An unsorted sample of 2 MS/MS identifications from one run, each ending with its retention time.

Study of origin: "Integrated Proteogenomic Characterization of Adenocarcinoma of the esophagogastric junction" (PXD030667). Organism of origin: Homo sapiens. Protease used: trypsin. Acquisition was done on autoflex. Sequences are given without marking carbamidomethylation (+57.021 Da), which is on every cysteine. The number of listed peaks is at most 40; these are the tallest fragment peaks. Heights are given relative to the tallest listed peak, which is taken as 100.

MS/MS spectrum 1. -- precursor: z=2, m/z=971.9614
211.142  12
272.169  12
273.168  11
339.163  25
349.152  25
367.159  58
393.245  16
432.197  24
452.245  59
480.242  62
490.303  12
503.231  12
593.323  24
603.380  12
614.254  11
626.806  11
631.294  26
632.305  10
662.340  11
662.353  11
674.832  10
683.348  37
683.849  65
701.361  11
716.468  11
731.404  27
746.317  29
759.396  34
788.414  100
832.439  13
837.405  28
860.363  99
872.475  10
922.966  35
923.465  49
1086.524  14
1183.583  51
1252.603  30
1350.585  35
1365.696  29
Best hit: [-17.0265]-QASPLIS[+79.9663]PLLNDQACPR, 99%
Ion assignments: y2 (272.169) | y3 (432.197) | y4 (503.231) | y5 (631.294) | y6 (746.317) | y7 (860.363) | y9 (1086.524) | y10 (1183.583) | y11 (1350.585) | y14 2+ (837.405) | b4 (367.159) | b5 (480.242) | b6 (593.323) | y11-H3PO4 (1252.603) | y11-H3PO4 2+ (626.806) | y12-H3PO4 (1365.696) | y12-H3PO4 2+ (683.348) | y14-H3PO4 2+ (788.414) | b4-H2O (349.152) | b7-H3PO4 (662.353) | b8-H3PO4 (759.396) | b9-H3PO4 (872.475) | a4 (339.163) | a5 (452.245) | prec-H3PO4 2+ (922.966) | internal-PL (211.142) | internal-PLIS[+79.9663]PL (701.361) | prec-H3PO4 2+ iso1 (923.465)
Eluted at 56.5 min

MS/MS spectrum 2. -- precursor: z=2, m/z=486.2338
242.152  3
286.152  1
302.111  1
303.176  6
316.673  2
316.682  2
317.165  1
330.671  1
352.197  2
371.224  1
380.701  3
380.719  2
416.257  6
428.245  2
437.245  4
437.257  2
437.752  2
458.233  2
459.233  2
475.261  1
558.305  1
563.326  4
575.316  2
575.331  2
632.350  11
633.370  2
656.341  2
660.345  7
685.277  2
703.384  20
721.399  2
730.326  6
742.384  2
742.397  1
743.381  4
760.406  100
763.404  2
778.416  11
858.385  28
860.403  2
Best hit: IGAS[+79.9663]FLQR, 99%
Ion assignments: y2 (303.176) | y3 (416.257) | y4 (563.326) | y5 (730.326) | y7 (858.385) | b3 (242.152) | y2-NH3 (286.152) | y5-H3PO4 (632.350) | y5-H3PO4 2+ (316.682) | y6-H3PO4 (703.384) | y6-H3PO4 2+ (352.197) | y7-H3PO4 (760.406) | b5-H3PO4 (458.233) | prec-H3PO4 2+ (437.245)
Eluted at 44.4 min